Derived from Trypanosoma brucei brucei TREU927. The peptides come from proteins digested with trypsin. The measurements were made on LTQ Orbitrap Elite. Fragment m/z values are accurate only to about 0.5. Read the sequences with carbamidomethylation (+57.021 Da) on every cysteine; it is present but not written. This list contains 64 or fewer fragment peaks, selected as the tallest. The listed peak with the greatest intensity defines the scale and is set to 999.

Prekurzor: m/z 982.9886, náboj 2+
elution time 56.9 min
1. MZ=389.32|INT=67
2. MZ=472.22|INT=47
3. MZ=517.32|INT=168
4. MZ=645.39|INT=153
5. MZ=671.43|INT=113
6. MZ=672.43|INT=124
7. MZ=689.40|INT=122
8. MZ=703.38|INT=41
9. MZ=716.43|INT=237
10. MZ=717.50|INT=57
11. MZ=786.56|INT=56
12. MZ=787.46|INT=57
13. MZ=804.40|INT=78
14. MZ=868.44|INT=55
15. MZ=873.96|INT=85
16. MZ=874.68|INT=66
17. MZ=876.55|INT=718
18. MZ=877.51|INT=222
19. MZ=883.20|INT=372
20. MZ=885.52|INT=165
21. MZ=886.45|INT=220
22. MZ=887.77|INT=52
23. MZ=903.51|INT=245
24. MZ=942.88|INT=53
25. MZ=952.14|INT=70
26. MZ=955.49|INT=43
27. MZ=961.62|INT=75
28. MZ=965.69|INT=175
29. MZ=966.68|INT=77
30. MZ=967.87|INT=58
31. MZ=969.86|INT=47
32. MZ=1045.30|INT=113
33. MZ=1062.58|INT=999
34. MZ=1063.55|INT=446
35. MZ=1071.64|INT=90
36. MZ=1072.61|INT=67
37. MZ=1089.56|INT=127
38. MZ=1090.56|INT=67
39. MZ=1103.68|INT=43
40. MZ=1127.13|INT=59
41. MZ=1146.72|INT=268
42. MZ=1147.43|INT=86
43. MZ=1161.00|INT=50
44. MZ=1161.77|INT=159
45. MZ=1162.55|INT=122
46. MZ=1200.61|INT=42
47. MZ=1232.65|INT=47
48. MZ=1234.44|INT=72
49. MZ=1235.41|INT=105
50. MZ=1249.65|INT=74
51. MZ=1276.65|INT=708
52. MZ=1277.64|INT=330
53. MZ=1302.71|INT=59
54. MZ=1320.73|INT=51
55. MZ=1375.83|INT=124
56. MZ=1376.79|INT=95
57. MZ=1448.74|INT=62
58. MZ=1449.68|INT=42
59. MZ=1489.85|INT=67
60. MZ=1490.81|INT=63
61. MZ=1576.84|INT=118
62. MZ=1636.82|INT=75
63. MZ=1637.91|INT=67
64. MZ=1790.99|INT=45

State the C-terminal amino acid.
R = arginine.

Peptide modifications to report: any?
No, none.

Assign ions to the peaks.
1062.58 y8, 876.55 y7, 1276.65 y10, 1063.55 y8 isotope, 883.20 y14++, 1277.64 y10 isotope, 903.51 b8, 716.43 y6, 877.51 y7 isotope, 886.45 b8-NH3, 517.32 y4, 885.52 b8-H2O, 1161.77 y9, 645.39 y5, 1089.56 b9, 1375.83 y11, 672.43 b6-NH3, 689.40 b6, 1576.84 b13, 671.43 b6-H2O, 1376.79 y11 isotope, 1071.64 b9-H2O, 873.96 y14-H2O++, 804.40 b7, 1636.82 y13, 1249.65 b10, 1090.56 b9 isotope, 1489.85 y12, 389.32 y3, 1637.91 y13 isotope, 1490.81 y12 isotope, 1448.74 b12, 1302.71 b11-H2O, 717.50 y6 isotope, 787.46 b7-NH3, 786.56 b7-H2O, 1320.73 b11, 1232.65 b10-NH3, 1790.99 b15, 1449.68 b12 isotope

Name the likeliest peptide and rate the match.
{"TVQFNVDVWCAQQTLR": "99%"}

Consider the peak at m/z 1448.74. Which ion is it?
m/z 1448.74 corresponds to b12, i.e. the first 12 residues (TVQFNVDVWCAQ), charge 1+.